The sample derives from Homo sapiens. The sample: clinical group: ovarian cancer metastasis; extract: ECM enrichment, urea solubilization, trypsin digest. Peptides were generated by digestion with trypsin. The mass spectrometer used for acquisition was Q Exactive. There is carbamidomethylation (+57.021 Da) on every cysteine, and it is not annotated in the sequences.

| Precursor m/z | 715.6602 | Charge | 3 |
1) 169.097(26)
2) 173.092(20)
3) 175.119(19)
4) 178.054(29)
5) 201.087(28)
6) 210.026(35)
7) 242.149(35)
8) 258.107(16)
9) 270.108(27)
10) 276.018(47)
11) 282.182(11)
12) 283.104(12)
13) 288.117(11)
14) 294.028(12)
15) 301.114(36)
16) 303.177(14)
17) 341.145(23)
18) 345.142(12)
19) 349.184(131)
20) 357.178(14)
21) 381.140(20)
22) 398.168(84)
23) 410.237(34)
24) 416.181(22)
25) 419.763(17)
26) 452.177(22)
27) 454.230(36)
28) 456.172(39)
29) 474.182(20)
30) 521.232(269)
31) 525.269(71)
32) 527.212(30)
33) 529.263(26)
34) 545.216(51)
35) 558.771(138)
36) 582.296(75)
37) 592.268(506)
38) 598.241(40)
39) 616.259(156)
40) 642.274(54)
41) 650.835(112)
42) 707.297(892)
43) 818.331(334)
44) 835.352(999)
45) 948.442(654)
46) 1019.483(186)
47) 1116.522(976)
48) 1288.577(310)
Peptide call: AESADAALQGDPALQDAGDSSR
How sure: secure, 99%
Modifications: none; Chemical formula: C85H137N27O38; Calculated monoisotopic mass: 2143.9618 Da; Precursor mass error: -1.4 ppm; Cleavages seen: 15 of 21; Source protein: Glycophorin-C (GYPC, P04921); Position in protein: 102-123; Species: Homo sapiens; Measured neutral mass: 2143.959 Da; Cleavage: one end was not made by the enzyme; Residues the ladder does not order: A1-E2, A4-D5, L8-Q9, G10-D11, G18-D19
Fragment annotation:
175.12 y1
349.18 y3
521.23 y5
592.27 y6
707.30 y7
835.35 y8
948.44 y9
1019.48 y10
1116.52 y11
558.77 y11^2
1288.58 y13
201.09 b2
288.12 b3
474.18 b5
545.22 b6
616.26 b7
345.14 y7-H2O^2
818.33 y8-NH3
270.11 b3-H2O
341.15 b4-H2O
456.17 b5-H2O
527.21 b6-H2O
598.24 b7-H2O
173.09 a2
169.10 internal-PA
242.15 internal-LQ
258.11 internal-ADA
282.18 internal-PAL
301.11 internal-QGD
357.18 internal-LQD
398.17 internal-QGDP
410.24 internal-PALQ
525.27 internal-PALQD